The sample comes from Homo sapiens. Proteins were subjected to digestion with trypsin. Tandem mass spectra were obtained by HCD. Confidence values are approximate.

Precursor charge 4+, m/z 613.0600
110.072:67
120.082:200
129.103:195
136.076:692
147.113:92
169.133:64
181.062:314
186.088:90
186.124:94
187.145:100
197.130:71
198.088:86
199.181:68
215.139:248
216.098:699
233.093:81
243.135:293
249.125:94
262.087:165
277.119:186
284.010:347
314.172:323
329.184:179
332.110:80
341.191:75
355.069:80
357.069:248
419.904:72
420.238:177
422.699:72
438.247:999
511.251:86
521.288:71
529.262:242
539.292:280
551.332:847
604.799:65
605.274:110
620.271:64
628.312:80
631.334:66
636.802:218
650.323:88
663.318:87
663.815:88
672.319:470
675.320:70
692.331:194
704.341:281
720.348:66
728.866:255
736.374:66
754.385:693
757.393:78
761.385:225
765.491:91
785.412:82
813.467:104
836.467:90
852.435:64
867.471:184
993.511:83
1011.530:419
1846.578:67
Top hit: SQLEAYSTLLANM[+15.9949]GSLSQTPGHK
Reliability: near certain
PTMs: oxidation on M13
Molecular formula: C104H169N29O37S
Mass error: +6.3 ppm
From protein: Ataxin-1 (ATXN1, P54253)
Residues: 172-194
Residues whose order the peaks leave open: S1-Q2, E4-A5, S7-T8, N12-M13, G14-S15, S17-Q18, G21-H22
Peaks accounted for: 438.247 -> y4; 216.098 -> b2; 754.385 -> y7; 136.076 -> imm Y; 672.319 -> y13++; 1011.530 -> y10; 314.172 -> int(LEA); 243.135 -> int(LE); 539.292 -> y5; 728.866 -> y14++; 215.139 -> int(TL); 529.262 -> b5; 636.802 -> y12++; 129.103 -> y1-H2O; 692.331 -> b6; 867.471 -> y8; 329.184 -> b3; 420.238 -> y4-H2O; 262.087 -> int(NM[+15.9949]); 187.145 -> int(TL-CO); 147.113 -> y1; 186.088 -> int(AN); 663.815 -> y13-NH3++; 650.323 -> y6-NH3; 663.318 -> y13-H2O++; 198.088 -> b2-H2O; 511.251 -> b5-H2O; 993.511 -> y10-H2O; 785.412 -> y15++; 341.191 -> y3; 521.288 -> y5-H2O; 197.130 -> int(TL-H2O); 110.072 -> imm H; 720.348 -> y14-NH3++; 736.374 -> y7-H2O